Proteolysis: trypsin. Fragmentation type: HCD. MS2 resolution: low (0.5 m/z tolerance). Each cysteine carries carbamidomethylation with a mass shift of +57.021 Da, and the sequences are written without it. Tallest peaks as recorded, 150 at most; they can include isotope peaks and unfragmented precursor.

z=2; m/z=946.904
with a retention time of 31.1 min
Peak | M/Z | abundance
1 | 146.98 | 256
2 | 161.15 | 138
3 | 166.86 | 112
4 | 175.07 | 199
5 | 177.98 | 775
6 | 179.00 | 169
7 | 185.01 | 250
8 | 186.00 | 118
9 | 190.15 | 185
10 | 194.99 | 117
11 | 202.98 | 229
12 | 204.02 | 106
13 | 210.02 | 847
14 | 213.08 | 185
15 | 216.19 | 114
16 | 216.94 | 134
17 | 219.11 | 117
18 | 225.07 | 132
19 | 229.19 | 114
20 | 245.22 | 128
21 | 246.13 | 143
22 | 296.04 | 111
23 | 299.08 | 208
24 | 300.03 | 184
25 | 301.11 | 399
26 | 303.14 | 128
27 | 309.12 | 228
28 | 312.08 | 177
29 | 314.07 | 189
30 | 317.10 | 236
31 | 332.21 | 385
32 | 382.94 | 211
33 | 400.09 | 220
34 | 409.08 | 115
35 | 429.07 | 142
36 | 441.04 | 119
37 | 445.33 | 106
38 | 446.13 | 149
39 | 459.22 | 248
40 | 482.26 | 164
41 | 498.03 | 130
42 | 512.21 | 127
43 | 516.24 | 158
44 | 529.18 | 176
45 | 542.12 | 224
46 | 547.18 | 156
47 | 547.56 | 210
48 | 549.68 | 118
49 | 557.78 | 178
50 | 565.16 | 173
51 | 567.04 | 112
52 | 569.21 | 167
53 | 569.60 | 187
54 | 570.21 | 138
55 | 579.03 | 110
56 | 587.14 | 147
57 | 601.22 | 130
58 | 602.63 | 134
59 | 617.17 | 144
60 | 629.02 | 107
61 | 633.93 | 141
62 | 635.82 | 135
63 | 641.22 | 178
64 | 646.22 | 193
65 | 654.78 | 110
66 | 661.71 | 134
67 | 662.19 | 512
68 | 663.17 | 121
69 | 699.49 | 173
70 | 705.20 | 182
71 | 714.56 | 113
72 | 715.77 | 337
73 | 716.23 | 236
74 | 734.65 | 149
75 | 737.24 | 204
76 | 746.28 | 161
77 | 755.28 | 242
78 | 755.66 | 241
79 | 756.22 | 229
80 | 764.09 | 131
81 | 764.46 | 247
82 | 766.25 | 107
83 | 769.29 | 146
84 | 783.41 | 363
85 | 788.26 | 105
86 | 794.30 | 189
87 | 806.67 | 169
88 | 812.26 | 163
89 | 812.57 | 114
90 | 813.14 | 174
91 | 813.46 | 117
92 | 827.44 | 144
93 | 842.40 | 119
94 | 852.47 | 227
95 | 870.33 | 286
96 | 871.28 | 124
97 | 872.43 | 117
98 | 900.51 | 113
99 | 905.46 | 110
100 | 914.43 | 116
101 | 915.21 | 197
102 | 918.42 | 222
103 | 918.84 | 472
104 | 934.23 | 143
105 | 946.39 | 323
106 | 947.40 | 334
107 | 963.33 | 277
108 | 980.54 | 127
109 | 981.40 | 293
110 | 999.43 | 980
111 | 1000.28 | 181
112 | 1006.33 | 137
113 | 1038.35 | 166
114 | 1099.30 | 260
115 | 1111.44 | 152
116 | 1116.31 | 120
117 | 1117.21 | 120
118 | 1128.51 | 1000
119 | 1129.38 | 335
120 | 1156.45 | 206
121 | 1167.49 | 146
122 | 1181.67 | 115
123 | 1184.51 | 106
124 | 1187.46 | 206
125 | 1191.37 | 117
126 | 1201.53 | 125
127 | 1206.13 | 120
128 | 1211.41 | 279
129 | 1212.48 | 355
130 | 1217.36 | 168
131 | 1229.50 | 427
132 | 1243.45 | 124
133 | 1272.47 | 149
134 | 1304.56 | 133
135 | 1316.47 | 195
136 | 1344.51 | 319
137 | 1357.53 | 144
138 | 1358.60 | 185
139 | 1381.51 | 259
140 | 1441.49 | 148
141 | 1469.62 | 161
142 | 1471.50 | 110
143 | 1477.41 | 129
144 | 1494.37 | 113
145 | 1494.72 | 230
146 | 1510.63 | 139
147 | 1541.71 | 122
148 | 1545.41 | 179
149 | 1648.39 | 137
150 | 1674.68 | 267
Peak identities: y2 +LS (219.11), b3 +TSQ (317.10), b7 (783.41), b8 +S (870.33), b9 +E (999.43), b10 +E (1128.51), b11 +T (1229.50), b13^2 +NS (715.77), b15 +DE (1674.68), b3-H2O (299.08), b7-NH3 (766.25), b9-H2O (981.40), b10-NH3 (1111.44), b11-NH3 (1212.48), a2 (161.15), b6 or y6-H2O (646.22), b8 13C (871.28), b9 13C (1000.28), b10 13C (1129.38)
Top hit: TSQLTDHSEETNSDELS
Posterior probability: 99%
Formula: C74H117N21O37; Calculated mass: 1891.7919 Da; Matched intensity: 20%; Backbone bonds with an ion: 8 of 16; Peptide ends: one end was not made by the enzyme; Order taken from the database: T1-Q3, L4-H7, N12-S13, D14-E15, L16-S17